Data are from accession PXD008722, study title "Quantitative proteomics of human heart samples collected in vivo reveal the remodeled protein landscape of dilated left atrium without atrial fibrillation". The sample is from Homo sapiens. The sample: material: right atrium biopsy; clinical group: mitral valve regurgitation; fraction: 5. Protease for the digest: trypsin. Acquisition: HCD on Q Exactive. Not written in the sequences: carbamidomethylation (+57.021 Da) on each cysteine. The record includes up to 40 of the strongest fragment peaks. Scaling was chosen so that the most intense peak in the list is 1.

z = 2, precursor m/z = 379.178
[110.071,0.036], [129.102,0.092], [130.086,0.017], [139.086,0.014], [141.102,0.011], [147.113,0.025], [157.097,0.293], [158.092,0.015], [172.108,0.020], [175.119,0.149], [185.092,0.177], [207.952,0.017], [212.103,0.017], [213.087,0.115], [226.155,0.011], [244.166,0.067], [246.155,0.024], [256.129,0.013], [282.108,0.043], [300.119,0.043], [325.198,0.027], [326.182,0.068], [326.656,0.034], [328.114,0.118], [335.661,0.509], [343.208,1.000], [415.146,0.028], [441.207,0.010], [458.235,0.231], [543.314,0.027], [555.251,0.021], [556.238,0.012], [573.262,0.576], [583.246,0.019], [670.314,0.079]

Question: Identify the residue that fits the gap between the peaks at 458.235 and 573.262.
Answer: The residue mass of aspartate (D) is 115.027, which matches the gap of 115.027.

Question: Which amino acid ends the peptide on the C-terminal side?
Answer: Arginine, R.

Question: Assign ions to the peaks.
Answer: [(175.119, "y1"), (246.155, "y2"), (343.208, "y3"), (458.235, "y4"), (573.262, "y5"), (670.314, "y6"), (335.661, "y6(2+)"), (185.092, "b2"), (300.119, "b3"), (415.146, "b4"), (158.092, "y1-NH3"), (325.198, "y3-H2O"), (326.182, "y3-NH3"), (441.207, "y4-NH3"), (555.251, "y5-H2O"), (556.238, "y5-NH3"), (326.656, "y6-H2O(2+)"), (282.108, "b3-H2O"), (157.097, "a2"), (213.087, "internal PD"), (328.114, "internal PDD")]

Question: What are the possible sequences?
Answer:
1) SPDDPAR	high

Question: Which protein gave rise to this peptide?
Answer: Beta-enolase (ENO3, P13929), residues 263 to 269.

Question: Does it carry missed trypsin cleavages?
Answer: No missed sites.

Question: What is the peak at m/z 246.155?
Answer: m/z: 246.155 | Ion: y2 | Description: the last 2 residues (AR), charge 1+

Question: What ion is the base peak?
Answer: The identity of the m/z 343.208 peak is y3: the last 3 residues (PAR), charge 1+.